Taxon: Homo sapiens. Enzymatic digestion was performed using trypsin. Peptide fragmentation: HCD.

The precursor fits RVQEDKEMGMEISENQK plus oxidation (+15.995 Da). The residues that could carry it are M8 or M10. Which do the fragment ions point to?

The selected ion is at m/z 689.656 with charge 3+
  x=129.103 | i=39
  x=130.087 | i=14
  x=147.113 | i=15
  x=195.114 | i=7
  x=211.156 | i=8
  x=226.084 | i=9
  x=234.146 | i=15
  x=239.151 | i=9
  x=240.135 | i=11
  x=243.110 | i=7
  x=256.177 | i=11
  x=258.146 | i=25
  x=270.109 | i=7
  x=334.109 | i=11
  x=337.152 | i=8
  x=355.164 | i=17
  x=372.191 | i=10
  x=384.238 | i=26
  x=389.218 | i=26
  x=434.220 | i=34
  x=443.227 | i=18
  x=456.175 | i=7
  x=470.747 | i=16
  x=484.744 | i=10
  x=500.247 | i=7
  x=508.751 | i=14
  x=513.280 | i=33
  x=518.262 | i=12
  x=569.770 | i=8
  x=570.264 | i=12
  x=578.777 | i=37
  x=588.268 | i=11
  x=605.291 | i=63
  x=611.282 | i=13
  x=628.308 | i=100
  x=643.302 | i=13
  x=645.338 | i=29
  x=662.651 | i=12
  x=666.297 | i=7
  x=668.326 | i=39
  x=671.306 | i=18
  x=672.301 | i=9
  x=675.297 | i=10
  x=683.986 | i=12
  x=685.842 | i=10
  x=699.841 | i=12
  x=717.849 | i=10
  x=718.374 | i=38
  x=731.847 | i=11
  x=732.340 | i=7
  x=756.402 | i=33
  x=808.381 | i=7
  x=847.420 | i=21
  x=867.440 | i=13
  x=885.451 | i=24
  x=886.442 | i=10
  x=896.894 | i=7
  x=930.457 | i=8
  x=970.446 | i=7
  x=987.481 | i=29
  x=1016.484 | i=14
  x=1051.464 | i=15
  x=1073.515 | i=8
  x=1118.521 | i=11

M10, not M8, is consistent with b8++ at 508.751, b8 at 1016.484 and y9 at 1051.464. M10 is the site: RVQEDKEMGM[+15.9949]EISENQK.

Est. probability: 99%
Annotation:
  129.103 y1-H2O
  130.087 y1-NH3
  147.113 y1
  195.114 y3++
  239.151 b2-NH3
  243.110 internal NQ
  256.177 b2
  258.146 y2-NH3
  334.109 internal GM[+15.9949]E
  372.191 y3-NH3
  384.238 b3
  389.218 y3
  434.220 b7-H2O++
  443.227 b7++
  500.247 y4-H2O
  508.751 b8++
  513.280 b4
  518.262 y4
  588.268 y5-NH3
  605.291 y5
  611.282 b5-NH3
  628.308 b5
  666.297 b11-H2O++
  668.326 p-CH4SO+++
  675.297 b11++
  683.986 p-NH3+++
  718.374 y6
  731.847 b12++
  756.402 b6
  847.420 y7
  867.440 b7-H2O
  885.451 b7
  896.894 b15++
  930.457 y8-CH4SO
  987.481 y9-CH4SO
  1016.484 b8
  1051.464 y9
  1073.515 b9
  1118.521 y10-CH4SO